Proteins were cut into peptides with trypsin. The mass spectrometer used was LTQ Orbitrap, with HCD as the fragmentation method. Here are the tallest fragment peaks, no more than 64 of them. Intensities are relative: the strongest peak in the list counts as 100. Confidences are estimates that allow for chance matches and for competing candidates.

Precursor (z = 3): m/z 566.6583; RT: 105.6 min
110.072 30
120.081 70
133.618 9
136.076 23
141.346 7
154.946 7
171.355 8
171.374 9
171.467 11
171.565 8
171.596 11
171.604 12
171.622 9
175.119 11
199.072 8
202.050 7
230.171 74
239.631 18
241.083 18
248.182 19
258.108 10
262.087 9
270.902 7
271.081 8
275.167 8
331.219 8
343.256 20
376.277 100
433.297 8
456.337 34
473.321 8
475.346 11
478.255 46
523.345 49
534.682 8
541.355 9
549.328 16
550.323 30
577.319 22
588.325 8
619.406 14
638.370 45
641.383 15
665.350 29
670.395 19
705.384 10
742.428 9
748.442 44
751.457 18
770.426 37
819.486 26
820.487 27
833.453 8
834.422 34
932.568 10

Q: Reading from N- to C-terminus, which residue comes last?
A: Lysine, symbol K.

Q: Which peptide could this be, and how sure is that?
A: (+229.16)-TM(+15.99)VQELLDFK(+229.16) 0.99

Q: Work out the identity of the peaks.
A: 376.277: y1, 230.171: cleaved tag, 120.081: F immonium, 523.345: y2, 478.255: b2, 638.370: y3, 770.426: b5-CH4SO, 834.422: b5, 577.319: b3, 751.457: y4, 549.328: a3, 641.383: b4-CH4SO, 705.384: b4, 331.219: b1

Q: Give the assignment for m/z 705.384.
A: The peak at m/z 705.384 is the ion b4, which here means the first 4 residues (TMVQ), charge 1+.

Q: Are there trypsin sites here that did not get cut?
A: Zero.

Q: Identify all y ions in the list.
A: y1, y2, y3 and y4.

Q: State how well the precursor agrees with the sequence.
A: The calculated m/z is 566.6565, so the error is +3.3 ppm.